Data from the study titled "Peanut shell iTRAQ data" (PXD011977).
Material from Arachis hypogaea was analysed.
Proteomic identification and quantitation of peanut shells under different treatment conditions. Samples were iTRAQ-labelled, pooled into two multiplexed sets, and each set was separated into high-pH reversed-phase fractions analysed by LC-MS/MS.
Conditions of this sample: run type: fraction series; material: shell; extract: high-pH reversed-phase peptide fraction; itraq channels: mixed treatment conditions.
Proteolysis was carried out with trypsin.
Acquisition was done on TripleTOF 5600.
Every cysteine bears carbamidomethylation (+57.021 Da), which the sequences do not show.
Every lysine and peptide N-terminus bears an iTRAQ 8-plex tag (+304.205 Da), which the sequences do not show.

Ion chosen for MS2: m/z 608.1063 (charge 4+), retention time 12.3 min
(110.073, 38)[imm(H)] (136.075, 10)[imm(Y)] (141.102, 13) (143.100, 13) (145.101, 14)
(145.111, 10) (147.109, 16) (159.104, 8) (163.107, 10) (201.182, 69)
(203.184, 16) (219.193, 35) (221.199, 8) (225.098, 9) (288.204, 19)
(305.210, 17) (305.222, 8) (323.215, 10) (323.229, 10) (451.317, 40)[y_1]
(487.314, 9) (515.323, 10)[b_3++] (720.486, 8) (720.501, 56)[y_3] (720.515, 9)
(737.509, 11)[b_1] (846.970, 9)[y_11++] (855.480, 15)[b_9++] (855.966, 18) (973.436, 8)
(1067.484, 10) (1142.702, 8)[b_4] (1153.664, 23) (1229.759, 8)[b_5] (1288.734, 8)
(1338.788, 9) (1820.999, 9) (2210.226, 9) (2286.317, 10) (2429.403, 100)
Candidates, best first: {"KYELSHEVDLRK": "99%"}
Theoretical neutral mass: 2428.4206 Da
Precursor error: -10.1 ppm
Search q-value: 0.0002
Taxon: Arachis hypogaea
Observed mass: 2428.396 Da